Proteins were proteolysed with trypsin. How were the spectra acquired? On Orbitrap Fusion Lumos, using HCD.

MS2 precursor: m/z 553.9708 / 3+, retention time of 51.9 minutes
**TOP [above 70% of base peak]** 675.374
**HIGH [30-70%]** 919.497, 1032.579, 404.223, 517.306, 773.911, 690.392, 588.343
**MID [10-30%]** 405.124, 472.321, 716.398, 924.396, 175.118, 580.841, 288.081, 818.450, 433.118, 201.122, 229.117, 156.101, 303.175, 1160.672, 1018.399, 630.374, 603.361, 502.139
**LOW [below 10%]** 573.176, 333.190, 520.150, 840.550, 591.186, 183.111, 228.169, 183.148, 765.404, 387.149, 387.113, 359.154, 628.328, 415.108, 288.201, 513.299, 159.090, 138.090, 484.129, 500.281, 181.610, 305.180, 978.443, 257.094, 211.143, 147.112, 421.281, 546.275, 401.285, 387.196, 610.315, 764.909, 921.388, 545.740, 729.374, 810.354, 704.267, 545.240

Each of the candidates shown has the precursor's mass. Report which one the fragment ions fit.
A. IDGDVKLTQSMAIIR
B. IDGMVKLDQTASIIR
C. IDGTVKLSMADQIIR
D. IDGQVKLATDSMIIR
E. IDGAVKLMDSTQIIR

A, peptide IDGDVKLTQSMAIIR.

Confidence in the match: 99%
Labelled peaks: y1 (175.118), a2 (201.122), internal VK (228.169), b2 (229.117), internal DGD (288.081), y2 (288.201), internal DGDV (387.149), y3 (401.285), y4 (472.321), y10++ (580.841), y5 (603.361), b6-H2O (610.315), b6 (628.328), y11++ (630.374), y6 (690.392), y13++ (716.398), y14-H2O++ (764.909), y14-NH3++ (765.404), y14++ (773.911), y7 (818.450), y8 (919.497), y9 (1032.579), y10 (1160.672)